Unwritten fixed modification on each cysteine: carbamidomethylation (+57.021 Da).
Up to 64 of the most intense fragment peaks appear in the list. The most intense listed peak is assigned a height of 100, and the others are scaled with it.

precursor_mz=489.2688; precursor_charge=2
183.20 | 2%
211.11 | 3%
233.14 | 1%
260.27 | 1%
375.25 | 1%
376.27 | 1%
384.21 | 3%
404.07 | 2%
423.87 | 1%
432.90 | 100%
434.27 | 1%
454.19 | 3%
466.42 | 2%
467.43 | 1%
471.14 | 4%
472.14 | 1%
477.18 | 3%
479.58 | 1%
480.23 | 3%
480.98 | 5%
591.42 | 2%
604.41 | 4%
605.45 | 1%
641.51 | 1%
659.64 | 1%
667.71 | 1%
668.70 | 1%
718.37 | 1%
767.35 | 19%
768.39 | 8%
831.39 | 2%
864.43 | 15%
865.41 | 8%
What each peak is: 604.41 is y5, 767.35 is y6, 384.21 is y6++, 864.43 is y7, 432.90 is y7++, 211.11 is b2, 831.39 is b7, 480.23 is p-H2O++, 605.45 is y5 isotope, 768.39 is y6 isotope, 865.41 is y7 isotope
Best hit: IPYDTQIK
Certainty: high
Close rivals: -
Mods: none
Mass error: +0.1 ppm
Share of listed intensity explained: 82%
Bond coverage: 4 of 7
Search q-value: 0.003
Order taken from the database: D4-I7

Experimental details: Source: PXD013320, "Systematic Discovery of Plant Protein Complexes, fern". The biological source of the sample is Ceratopteris richardii. Native protein complexes of fern (Ceratopteris richardii) frond extract were separated by size exclusion chromatography to profile co-fractionating proteins. Runs are consecutive fractions of a single separation, with no treatment comparison. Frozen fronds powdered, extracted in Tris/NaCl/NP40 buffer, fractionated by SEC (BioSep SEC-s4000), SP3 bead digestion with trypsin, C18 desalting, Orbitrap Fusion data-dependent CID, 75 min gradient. Sample details: run type: fraction series; material: frond extract; extract: native extract, size exclusion chromatography. Digestion enzyme: trypsin. Which instrument? Orbitrap Fusion. MS2 resolution: low (0.5 m/z tolerance).